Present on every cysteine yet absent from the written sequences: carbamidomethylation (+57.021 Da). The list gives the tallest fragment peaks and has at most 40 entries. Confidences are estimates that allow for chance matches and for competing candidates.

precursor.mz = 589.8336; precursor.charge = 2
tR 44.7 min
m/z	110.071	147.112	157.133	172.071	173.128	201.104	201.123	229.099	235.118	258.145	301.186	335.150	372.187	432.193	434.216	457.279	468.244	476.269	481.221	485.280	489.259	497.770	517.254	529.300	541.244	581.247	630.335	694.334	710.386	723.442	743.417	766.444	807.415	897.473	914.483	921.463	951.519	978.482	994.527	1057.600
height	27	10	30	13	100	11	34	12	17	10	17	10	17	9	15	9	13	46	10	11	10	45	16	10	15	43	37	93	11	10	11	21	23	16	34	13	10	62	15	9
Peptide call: AIPMYK[+43.0058]IATK 0.35; AIPMYKIATK[+43.0058] 0.05
Too few site-determining ions to place the modification firmly.
Neutral mass: 1177.653 Da
Matched peaks, assuming the first: 147.112 [y1 +K] | 766.444 [y6] | 897.473 [y7 +M] | 994.527 [y8 +P] | 497.770 [y8++] | 301.186 [y3-H2O] | 489.259 [y8-NH3++] | 914.483 [b8-NH3] | 157.133 [a2]

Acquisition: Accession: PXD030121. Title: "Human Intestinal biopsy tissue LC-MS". Species: Homo sapiens. Sample details: material: colon biopsy tissue; clinical group: severe ulcerative colitis; treatment: none (no infliximab history). Enzyme: trypsin. Setup: Orbitrap Exploris 480, HCD.